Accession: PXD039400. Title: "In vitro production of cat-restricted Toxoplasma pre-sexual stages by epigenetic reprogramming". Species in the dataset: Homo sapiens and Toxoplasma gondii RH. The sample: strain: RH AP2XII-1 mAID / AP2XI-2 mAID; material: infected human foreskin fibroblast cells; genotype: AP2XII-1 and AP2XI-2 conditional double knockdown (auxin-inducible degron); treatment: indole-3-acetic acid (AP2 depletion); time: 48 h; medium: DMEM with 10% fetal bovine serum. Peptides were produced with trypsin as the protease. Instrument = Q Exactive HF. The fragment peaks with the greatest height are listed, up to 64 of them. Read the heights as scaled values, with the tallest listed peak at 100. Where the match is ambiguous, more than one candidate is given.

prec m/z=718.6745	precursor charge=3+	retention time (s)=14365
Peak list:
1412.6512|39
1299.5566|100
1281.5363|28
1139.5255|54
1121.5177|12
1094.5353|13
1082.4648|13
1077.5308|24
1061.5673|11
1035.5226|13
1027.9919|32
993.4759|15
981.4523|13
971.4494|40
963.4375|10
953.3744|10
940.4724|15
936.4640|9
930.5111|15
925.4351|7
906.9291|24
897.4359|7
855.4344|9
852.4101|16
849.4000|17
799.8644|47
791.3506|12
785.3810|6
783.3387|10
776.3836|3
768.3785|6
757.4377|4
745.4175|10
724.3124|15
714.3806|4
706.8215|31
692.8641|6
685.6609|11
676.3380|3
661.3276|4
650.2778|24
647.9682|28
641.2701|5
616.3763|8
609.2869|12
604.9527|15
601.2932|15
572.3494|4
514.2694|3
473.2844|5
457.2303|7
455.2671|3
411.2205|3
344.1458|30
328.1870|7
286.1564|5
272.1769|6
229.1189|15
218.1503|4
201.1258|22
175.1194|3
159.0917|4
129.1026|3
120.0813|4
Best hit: DLDLVWLC[+57.0215]GTEKDFDEAK
Posterior probability: 0.99
Modified residues: carbamidomethylation on C8 | Error: +1.4 ppm | Bond coverage: 12 of 17 | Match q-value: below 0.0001 | Protein: Protein disulfide-isomerase (BN1205_009420, A0A0F7UU04) | Position in protein: 242-259 | Organism: Toxoplasma gondii
Interpreted peaks: imm(F) = 120.08, y1-H2O = 129.10, imm(W) = 159.09, a2 = 201.13, y2 = 218.15, b2 = 229.12, internal VW = 286.16, internal DLV = 328.19, b3 = 344.15, b4 = 457.23, internal DLVW = 514.27, y5 = 609.29, y11-H2O^2 = 641.27, y11^2 = 650.28, y12^2 = 706.82, y6 = 724.31, y13-NH3^2 = 791.35, y13^2 = 799.86, y14^2 = 849.40, y7 = 852.41, y15-NH3^2 = 897.44, y8 = 981.45, y10-H2O = 1121.52, y10 = 1139.53, y11-H2O = 1281.54, y11 = 1299.56, y12 = 1412.65